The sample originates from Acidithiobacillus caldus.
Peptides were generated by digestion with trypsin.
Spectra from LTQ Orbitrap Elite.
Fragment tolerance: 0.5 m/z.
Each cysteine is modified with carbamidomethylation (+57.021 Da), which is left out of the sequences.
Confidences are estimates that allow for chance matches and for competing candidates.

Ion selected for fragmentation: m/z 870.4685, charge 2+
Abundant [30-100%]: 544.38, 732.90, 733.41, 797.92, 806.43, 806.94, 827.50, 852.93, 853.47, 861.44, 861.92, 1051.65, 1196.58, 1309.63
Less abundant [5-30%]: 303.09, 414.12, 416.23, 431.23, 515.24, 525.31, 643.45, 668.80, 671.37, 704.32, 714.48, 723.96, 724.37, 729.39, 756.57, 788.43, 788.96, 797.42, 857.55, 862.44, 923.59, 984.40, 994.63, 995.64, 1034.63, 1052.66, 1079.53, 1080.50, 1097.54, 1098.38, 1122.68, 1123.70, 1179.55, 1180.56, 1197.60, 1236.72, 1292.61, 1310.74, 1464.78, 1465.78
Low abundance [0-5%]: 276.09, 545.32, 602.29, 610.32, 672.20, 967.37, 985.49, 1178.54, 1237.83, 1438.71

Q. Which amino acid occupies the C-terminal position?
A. K = lysine.

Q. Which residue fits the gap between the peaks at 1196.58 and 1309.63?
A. For a gap of 113.05, the match is leucine or isoleucine (L/I), with residue mass 113.08.

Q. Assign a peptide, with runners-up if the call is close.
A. {"FQGGNNAGHTLVIGARK": "95%"}

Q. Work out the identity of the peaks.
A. 276.09 = b2, 303.09 = y2, 431.23 = y4, 544.38 = y5, 545.32 = y5 isotope, 643.45 = y6, 671.37 = b7-H2O, 704.32 = y14^2, 723.96 = y15-H2O^2, 729.39 = b8-NH3, 732.90 = y15^2, 756.57 = y7, 797.42 = b16^2 or y16^2, 857.55 = y8, 861.92 = prec-H2O^2, 967.37 = b10-NH3, 984.40 = b10, 985.49 = b10 isotope, 994.63 = y9, 995.64 = y9 isotope, 1034.63 = y10-NH3, 1051.65 = y10, 1052.66 = y10 isotope, 1079.53 = b11-H2O, 1080.50 = b11-NH3, 1097.54 = b11, 1098.38 = b11 isotope, 1122.68 = y11, 1123.70 = y11 isotope, 1178.54 = b12-H2O, 1179.55 = b12-NH3, 1180.56 = b12-NH3 isotope, 1196.58 = b12, 1197.60 = b12 isotope, 1236.72 = y12, 1237.83 = y12 isotope, 1292.61 = b13-NH3, 1309.63 = b13, 1310.74 = b13 isotope, 1464.78 = y15, 1465.78 = y15 isotope

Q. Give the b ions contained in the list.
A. b2, b10, b11, b12 and b13.

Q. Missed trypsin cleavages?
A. Missed after R16; count 1.